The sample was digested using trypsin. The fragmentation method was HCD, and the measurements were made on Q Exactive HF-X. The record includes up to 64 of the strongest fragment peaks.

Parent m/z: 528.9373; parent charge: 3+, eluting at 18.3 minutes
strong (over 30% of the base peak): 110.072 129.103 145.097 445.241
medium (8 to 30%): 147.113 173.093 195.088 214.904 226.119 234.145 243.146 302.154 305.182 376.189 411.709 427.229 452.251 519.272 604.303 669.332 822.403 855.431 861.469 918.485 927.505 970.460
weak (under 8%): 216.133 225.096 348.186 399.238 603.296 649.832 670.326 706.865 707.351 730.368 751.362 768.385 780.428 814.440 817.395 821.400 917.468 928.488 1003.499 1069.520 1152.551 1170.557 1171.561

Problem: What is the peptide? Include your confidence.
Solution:
1) TANKTVN(+0.98)SVSHPGSGK 0.98

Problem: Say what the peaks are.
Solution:
y_1 147.113
y_4 348.186
y_5 445.241
y_7 669.332
y_8 768.385
y_9 855.431
y_10 970.460
y_11 1069.520
y_12 1170.557
y_13++ 649.832
y_14++ 706.865
b_2 173.093
b_7 730.368
b_8 817.395
b_10 1003.499
y_1-H2O 129.103
y_5-H2O 427.229
y_8-NH3 751.362
y_8-NH3++ 376.189
y_12-H2O 1152.551
a_2 145.097
internal SH 225.096
internal NK 243.146
Imm-H 110.072
y_12 isotope 1171.561